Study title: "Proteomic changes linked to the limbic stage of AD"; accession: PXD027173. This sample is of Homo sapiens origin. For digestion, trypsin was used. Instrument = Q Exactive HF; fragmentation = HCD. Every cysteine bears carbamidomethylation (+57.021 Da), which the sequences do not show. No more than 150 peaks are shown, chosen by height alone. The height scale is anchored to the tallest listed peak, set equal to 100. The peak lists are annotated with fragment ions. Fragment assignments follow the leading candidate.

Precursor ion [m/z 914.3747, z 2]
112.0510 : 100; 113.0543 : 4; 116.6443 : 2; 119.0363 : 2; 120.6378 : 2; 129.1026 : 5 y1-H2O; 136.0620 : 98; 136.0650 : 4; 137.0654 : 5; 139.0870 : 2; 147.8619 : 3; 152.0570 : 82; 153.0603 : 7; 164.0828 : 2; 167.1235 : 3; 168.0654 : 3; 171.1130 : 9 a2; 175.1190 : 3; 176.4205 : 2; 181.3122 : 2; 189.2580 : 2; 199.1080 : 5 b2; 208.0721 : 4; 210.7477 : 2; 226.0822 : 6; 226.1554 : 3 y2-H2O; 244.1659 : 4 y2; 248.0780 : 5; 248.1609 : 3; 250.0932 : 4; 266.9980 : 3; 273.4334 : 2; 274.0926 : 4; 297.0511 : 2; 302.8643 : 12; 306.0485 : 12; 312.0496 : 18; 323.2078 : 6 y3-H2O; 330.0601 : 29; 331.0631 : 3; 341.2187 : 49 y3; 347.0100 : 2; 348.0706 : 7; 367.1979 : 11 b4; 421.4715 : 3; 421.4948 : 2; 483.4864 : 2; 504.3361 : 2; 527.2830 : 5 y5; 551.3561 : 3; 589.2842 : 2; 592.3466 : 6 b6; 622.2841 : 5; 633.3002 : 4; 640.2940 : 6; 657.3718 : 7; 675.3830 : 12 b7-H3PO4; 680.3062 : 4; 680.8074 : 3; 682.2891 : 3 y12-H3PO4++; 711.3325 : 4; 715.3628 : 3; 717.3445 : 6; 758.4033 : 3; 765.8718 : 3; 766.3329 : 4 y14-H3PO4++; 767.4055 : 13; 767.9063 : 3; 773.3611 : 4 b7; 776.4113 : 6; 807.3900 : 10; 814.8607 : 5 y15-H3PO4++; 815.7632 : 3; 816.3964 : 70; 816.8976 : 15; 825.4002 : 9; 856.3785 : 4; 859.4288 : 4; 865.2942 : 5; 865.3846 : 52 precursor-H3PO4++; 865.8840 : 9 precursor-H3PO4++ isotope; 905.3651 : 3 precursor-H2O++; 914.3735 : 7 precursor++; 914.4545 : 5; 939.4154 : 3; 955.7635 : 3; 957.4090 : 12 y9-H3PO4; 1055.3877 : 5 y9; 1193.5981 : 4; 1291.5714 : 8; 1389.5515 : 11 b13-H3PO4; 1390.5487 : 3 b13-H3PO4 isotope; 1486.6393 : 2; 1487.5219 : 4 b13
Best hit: TPPAPKT[Phospho]PPS[Phospho]S[Phospho]GEPPK (0.99)
Modified residues: phosphorylation on T7, phosphorylation on S10 and phosphorylation on S11
Chemical formula: C71H117N18O32P3
Precursor mass error: +3.0 ppm
Matched intensity: 26%
Bonds covered: 7 of 15
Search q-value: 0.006
From protein: Microtubule-associated protein tau (MAPT, P10636)
Taxon: Homo sapiens
Precursor neutral mass: 1826.735 Da